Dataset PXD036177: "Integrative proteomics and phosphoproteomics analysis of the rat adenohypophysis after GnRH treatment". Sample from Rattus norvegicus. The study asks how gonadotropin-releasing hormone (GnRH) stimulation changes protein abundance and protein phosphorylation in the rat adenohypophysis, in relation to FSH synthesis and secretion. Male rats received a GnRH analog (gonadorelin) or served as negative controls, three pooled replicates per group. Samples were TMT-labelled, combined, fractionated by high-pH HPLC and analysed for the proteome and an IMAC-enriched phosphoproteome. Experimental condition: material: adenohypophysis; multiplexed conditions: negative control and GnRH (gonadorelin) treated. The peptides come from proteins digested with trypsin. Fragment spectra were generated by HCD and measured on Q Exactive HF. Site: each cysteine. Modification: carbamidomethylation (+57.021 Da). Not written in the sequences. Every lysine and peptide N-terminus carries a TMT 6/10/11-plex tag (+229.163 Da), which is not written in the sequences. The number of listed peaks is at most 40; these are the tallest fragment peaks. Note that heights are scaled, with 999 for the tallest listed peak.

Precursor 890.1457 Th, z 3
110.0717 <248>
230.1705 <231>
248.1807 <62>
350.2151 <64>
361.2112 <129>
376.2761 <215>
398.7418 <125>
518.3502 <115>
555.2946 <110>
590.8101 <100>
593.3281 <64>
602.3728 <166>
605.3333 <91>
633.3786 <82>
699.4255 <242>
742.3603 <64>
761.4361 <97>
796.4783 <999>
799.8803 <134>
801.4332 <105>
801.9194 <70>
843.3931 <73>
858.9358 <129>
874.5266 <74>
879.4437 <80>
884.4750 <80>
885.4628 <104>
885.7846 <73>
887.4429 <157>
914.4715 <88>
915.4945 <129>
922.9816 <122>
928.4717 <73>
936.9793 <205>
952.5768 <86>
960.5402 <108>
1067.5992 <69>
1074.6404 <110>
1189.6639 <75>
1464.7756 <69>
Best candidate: FIQENVFTAANHN[+0.9840]GVPPPEK
Probability correct: 0.90
Chemical formula: C116[13C]8H188N28[15N]2O35
Calculated mass: 2667.4062 Da
Error: +3.4 ppm
Bonds covered: 9 of 19
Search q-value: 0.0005
Source protein: Uridine 5'-monophosphate synthase (Umps, A0ABK0M2N2)
Organism: Rattus norvegicus
Measured neutral mass: 2667.415 Da
Annotation:
110.0717 <248> H immonium
230.1705 <231> cleaved tag
248.1807 <62> unassigned
350.2151 <64> y4++
361.2112 <129> unassigned
376.2761 <215> y1+
398.7418 <125> y5++
518.3502 <115> unassigned
555.2946 <110> unassigned
590.8101 <100> unassigned
593.3281 <64> unassigned
602.3728 <166> y3+
605.3333 <91> unassigned
633.3786 <82> unassigned
699.4255 <242> y4+
742.3603 <64> unassigned
761.4361 <97> unassigned
796.4783 <999> y5+
799.8803 <134> unassigned
801.4332 <105> unassigned
801.9194 <70> unassigned
843.3931 <73> unassigned
858.9358 <129> b13++
874.5266 <74> unassigned
879.4437 <80> unassigned
884.4750 <80> precursor-NH3+++
885.4628 <104> unassigned
885.7846 <73> unassigned
887.4429 <157> b14++
914.4715 <88> unassigned
915.4945 <129> unassigned
922.9816 <122> unassigned
928.4717 <73> b15-NH3++
936.9793 <205> b15++
952.5768 <86> y7+
960.5402 <108> b6+
1067.5992 <69> y8+
1074.6404 <110> unassigned
1189.6639 <75> unassigned
1464.7756 <69> b11+